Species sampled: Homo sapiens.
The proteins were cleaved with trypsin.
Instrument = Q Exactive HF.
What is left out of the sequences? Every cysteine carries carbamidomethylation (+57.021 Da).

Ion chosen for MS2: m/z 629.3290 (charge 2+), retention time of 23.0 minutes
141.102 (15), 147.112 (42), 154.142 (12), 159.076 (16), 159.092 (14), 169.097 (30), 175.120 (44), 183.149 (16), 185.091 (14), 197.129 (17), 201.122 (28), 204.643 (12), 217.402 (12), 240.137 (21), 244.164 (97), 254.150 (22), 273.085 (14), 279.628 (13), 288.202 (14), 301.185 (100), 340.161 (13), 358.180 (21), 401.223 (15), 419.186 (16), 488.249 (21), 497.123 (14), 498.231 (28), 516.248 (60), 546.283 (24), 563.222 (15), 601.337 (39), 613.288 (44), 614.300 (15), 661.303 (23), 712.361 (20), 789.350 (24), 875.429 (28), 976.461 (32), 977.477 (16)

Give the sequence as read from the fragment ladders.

Precursor m/z 629.3290 at 2+ works out to 1256.643 Da neutral mass.

Here is the y series, read from the C-terminus and starting from water plus a proton (19.018):
y1 175.120: +156.102 = R
y3 419.186: +244.066 = a gap that fits D + E (order open)
y4 516.248: +97.062 = P
y5 613.288: +97.040 = P
y6 712.361: +99.073 = V
y7 875.429: +163.068 = Y
y8 976.461: +101.032 = T
MH+ minus the last y ion: 281.19 = unidentified residues

b series, read from the N-terminus, starting from a proton (1.007):
b2 169.097: +168.090 = a gap that fits A + P (order open)
b ion 546.283: +377.186 = unidentified residues

From b 169.097, y 976.461 and the neutral mass: 113.10 = L/I

What the steps support is <168.090>LTYVPP<244.066>R; they leave the rest open. L stands for leucine or isoleucine, which have the same mass.

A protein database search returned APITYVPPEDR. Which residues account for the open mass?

168.090 Da is AP, whose residues add up to 168.090.
244.066 Da is ED, whose residues add up to 244.070.
Calculated mass 1256.640 Da; observed 1256.643 Da.

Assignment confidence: 0.99
Peak annotations:
175.120 → y1
419.186 → y3
516.248 → y4
613.288 → y5
712.361 → y6
875.429 → y7
976.461 → y8
169.097 → b2
546.283 → b5
498.231 → y4-H2O
141.102 → a2